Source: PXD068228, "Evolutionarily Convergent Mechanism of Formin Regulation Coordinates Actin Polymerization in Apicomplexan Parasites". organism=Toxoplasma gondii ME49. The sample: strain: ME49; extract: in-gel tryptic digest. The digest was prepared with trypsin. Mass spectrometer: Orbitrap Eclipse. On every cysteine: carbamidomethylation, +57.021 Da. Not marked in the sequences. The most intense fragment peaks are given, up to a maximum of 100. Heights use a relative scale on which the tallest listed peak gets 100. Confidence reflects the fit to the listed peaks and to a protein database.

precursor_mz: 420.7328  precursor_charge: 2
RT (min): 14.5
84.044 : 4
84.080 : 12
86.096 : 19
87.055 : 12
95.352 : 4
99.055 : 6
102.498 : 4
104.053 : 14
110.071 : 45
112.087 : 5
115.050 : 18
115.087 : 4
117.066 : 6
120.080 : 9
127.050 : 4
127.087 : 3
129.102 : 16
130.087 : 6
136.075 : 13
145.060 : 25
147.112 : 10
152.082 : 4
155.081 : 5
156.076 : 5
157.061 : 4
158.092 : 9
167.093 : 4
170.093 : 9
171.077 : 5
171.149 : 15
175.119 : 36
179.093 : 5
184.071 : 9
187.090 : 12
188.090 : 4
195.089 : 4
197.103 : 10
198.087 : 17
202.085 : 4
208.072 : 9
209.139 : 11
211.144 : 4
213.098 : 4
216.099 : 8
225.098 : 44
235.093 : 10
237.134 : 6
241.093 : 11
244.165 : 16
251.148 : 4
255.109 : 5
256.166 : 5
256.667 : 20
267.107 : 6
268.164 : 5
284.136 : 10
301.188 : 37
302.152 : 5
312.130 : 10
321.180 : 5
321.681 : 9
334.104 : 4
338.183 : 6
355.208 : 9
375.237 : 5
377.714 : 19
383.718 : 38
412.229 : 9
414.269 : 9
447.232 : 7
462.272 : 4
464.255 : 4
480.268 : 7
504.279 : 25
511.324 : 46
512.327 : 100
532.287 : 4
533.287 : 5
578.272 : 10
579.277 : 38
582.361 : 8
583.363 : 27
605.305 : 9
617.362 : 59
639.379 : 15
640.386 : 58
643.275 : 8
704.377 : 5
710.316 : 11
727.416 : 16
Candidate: GGSGAPLGPK, 99%
Modifications: none | Elemental formula: C36H61N11O12 | Precursor mass error: +1.1 ppm | Share of listed intensity explained: 22% | Bond coverage: 8 of 9 | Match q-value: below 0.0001 | Protein: Pre-mRNA processing splicing factor PRP8 (PRP8, A0A125YYU2) | Location: 127-136 | Protein's organism: Toxoplasma gondii | Precursor neutral mass: 839.451 Da
Ion assignments:
147.112	y1
244.165	y2
301.188	y3
414.269	y4
511.324	y5
256.166	y5++
582.361	y6
639.379	y7
115.050	b2
202.085	b3
129.102	y1-H2O
130.087	y1-NH3
184.071	b3-H2O
241.093	b4-H2O
312.130	b5-H2O
87.055	a2
84.080	imm(K-NH3)
86.096	imm(L/I)